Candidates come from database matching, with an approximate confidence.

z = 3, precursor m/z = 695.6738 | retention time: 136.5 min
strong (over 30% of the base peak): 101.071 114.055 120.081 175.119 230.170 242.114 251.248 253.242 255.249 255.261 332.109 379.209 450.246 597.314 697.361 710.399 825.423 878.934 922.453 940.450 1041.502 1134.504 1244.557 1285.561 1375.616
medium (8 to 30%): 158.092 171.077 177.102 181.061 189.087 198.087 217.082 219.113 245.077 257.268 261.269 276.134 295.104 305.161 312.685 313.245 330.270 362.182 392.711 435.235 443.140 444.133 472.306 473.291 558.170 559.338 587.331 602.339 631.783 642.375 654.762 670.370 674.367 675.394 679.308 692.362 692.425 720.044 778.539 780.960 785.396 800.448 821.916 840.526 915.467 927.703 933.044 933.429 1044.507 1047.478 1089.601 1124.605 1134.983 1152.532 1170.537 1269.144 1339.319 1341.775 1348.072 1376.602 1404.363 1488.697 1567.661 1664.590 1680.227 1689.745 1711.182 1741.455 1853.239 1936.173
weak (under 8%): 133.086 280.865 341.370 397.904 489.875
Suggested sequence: (ac)-AQSNK(tmt)DETDDLFAGFR (prob. 0.99)
Cleavages seen: 14 of 15
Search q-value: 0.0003
Protein match: Cystathionine gamma-lyase (A0A3Q2CUV2)
Protein's organism: Cyprinodon variegatus
Neutral mass: 2084.000 Da
Order not shown by the fragments: G14-F15
Annotated peaks: 175.119 is y1, 379.209 is y3, 450.246 is y4, 597.314 is y5, 710.399 is y6, 825.423 is y7, 940.450 is y8, 1041.502 is y9, 1170.537 is y10, 1285.561 is y11, 821.916 is y12++, 878.934 is y13++, 922.453 is y14++, 114.055 is b1, 242.114 is b2, 800.448 is b5, 915.467 is b6, 1044.507 is b7, 1375.616 is b10, 1488.697 is b11, 158.092 is y1-NH3, 305.161 is y2-NH3, 362.182 is y3-NH3, 1152.532 is y10-H2O, 679.308 is b10-H2O++, 189.087 is TD-CO internal, 217.082 is TD internal, 219.113 is FA internal, 245.077 is DE internal, 276.134 is FAG internal, 332.109 is TDD internal, 472.306 is NK(tmt) internal, 473.291 is K(tmt)D internal, 559.338 is SNK(tmt) internal, 587.331 is NK(tmt)D internal, 674.367 is SNK(tmt)D internal, 101.071 is Imm-Q, 120.081 is Imm-F, 230.170 is intact tag

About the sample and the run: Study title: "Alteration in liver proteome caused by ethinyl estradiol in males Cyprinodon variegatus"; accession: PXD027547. The sample is from Cyprinodon variegatus. Recorded for this sample: run type: fraction series; material: liver; sex: male; TMT mix: 5 ethinyl estradiol 100 ng/L pools and 5 solvent control (DMSO) pools; time: 7 days exposure. For digestion, trypsin was used. Acquired on LTQ Orbitrap Elite.